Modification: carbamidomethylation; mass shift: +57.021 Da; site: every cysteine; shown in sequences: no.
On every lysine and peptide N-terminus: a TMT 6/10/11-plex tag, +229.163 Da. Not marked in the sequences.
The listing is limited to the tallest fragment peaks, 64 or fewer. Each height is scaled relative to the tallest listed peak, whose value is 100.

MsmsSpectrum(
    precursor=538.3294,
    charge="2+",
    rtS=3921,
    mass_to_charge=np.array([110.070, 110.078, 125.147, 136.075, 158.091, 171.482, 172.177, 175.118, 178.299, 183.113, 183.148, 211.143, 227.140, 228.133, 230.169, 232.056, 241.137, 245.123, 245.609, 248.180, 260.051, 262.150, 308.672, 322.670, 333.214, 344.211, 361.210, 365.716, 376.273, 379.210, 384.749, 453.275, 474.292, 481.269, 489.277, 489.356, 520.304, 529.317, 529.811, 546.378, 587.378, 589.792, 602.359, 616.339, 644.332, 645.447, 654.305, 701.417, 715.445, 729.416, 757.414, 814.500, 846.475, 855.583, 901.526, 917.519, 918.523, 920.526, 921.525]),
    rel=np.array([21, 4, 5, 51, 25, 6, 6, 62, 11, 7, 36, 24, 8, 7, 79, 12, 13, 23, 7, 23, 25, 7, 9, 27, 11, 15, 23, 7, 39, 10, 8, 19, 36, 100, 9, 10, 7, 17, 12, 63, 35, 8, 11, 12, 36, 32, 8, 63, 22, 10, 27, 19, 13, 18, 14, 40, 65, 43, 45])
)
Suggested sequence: MINIISR 0.80 / MIINISR 0.10
Measured neutral mass: 1074.644 Da
Fragment ions, taking the likeliest candidate: 230.169 (cleaved tag), 701.417 (b4), 175.118 (y1), 474.292 (b2), 158.091 (y1-NH3), 245.123 (y2-NH3), 361.210 (b1), 715.445 (y6), 814.500 (b5), 529.317 (precursor-H2O^2), 901.526 (b6), 529.811 (precursor-NH3^2), 602.359 (y5), 333.214 (a1), 262.150 (y2)

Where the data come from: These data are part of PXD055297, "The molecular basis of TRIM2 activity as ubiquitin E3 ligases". Species in the dataset: Homo sapiens and Mus musculus. Sample details: method: TMT isobaric labelling, high pH reversed-phase fractionation, nanoLC-MS/MS DDA; fraction: fraction 7. Digestion enzyme: trypsin. Fragmentation technique: HCD.